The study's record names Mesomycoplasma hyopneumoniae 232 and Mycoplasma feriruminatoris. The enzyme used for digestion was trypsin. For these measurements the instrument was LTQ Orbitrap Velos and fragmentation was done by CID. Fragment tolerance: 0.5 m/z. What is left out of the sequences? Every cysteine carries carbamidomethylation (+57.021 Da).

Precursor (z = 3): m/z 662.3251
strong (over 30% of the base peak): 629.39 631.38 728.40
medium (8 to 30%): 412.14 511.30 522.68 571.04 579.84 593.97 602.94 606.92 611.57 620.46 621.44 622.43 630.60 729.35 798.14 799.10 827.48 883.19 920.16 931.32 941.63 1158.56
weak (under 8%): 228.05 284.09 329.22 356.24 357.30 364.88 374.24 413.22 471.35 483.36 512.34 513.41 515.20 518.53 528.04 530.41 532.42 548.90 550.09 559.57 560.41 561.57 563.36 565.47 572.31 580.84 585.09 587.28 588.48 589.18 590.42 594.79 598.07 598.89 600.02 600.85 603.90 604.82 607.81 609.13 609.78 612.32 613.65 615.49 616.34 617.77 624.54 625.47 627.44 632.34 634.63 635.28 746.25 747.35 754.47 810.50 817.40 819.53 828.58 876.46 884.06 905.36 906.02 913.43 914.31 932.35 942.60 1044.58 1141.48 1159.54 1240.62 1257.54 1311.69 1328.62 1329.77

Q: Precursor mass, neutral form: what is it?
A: 1983.953 Da, from (m/z − 1.00728) × 3.

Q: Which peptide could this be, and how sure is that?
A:
1. GTGDSNDVANLNVAPWQVK (high)

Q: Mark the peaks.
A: 374.24 = y3 | 522.68 = b11++ | 560.41 = y4 | 571.04 = b12-H2O++ | 579.84 = b12++ | 620.46 = y11++ or b13-H2O++ | 629.39 = b13++ | 728.40 = y6 | 729.35 = y6 iso1 | 746.25 = b8 | 747.35 = b8 iso1 | 817.40 = b9 | 827.48 = y7 | 828.58 = y7 iso1 | 920.16 = b18++ | 931.32 = b10 | 932.35 = b10 iso1 | 941.63 = y8 | 942.60 = y8 iso1 | 1044.58 = b11 | 1158.56 = b12 | 1159.54 = b12 iso1 | 1257.54 = b13 | 1328.62 = b14 | 1329.77 = b14 iso1

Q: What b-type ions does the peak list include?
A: b8, b9, b10, b11, b12, b13, b14 and b18.

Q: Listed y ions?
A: y3, y4, y6, y7 and y8.

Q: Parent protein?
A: Uncharacterized protein (mhp493, Q600G2, Mesomycoplasma hyopneumoniae), residues 1837 to 1855.